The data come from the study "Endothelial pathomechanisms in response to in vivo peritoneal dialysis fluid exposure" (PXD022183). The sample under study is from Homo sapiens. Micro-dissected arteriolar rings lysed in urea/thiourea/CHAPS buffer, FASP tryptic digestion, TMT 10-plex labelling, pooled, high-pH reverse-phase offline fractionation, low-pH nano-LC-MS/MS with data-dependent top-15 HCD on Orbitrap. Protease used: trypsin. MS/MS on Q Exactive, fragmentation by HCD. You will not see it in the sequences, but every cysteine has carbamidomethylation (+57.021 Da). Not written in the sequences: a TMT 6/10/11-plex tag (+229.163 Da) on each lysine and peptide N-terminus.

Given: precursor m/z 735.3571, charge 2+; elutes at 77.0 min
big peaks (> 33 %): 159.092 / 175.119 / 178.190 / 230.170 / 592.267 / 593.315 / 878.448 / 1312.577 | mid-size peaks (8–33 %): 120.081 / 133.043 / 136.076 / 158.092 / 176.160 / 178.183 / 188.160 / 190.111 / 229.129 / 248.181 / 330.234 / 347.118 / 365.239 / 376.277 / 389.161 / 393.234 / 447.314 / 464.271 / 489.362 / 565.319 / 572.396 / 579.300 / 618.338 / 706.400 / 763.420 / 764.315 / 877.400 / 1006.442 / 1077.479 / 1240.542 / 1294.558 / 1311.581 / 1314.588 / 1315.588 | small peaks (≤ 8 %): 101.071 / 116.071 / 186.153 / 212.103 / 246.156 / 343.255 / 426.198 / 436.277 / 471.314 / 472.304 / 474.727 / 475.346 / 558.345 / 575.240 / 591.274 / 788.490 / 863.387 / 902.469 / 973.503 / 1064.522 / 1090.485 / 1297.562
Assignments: imm C(cam) at 133.043 | imm Y at 136.076 | y1-NH3+ at 158.092 | imm W at 159.092 | y1+ at 175.119 | y2-NH3+ at 229.129 | tag ion at 230.170 | y2+ at 246.156 | WC internal at 347.118 | a1+ at 365.239 | y3-NH3+ at 389.161 | b1+ at 393.234 | a2+ at 436.277 | b2+ at 464.271 | a3+ at 565.319 | y4-NH3+ at 575.240 | y4+ at 592.267 | b3+ at 593.315 | b4+ at 706.400 | b5+ at 763.420 | y6+ at 764.315 | y7+ at 877.400 | b6+ at 878.448 | y8+ at 1006.442 | b7+ at 1064.522 | y9+ at 1077.479
Peptide call: YAELGDWCAR (very high)
Monoisotopic mass: 1468.6972 Da | Precursor error: +1.7 ppm | Explained intensity: 58% | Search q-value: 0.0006 | Source protein: N-acylglucosamine 2-epimerase (RENBP, P51606) | Protein positions: 213-222 | Measured neutral mass: 1468.700 Da | Residues whose order the peaks leave open: none